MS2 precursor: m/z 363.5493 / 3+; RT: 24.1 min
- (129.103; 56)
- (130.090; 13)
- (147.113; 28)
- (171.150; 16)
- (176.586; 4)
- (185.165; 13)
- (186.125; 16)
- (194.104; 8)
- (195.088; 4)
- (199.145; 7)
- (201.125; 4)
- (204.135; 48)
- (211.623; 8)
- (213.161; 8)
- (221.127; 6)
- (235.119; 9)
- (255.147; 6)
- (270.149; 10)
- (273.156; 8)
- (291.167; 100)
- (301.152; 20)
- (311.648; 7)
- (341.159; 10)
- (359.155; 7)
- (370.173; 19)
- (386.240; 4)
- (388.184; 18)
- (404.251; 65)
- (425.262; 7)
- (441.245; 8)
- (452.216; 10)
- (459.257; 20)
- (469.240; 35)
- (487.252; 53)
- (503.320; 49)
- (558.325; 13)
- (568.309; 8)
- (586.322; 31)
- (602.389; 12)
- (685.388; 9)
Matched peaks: 129.103 is y1-H2O | 147.113 is y1 | 171.150 is int(VV-CO) | 185.165 is int(VL-CO) | 186.125 is b2 | 199.145 is int(VV) | 201.125 is int(LS) | 204.135 is y2 | 213.161 is int(VL) | 273.156 is a3 | 291.167 is y3 | 301.152 is b3 | 359.155 is int(GDSV) | 370.173 is b4-H2O | 386.240 is y4-H2O | 388.184 is b4 | 404.251 is y4 | 459.257 is a5 | 469.240 is b5-H2O | 487.252 is b5 | 503.320 is y5 | 558.325 is a6 | 568.309 is b6-H2O | 586.322 is b6 | 602.389 is y6 | 685.388 is b7
ID: KGDSVVVLSGK
Probability: 99%
Next best: n/a
PTMs: none | Molecular formula: C47H85N13O16 | Monoisotopic mass: 1087.6237 Da | Error: +2.2 ppm | Share of listed intensity explained: 86% | Species: Brucella abortus | Order not fixed by the main ion series: K1-G2

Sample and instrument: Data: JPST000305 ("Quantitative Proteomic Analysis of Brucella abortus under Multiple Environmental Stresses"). Species: Brucella abortus. Sample conditions: strain: 104-M; material: cells. The digestion used trypsin. Instrument of acquisition: Q Exactive.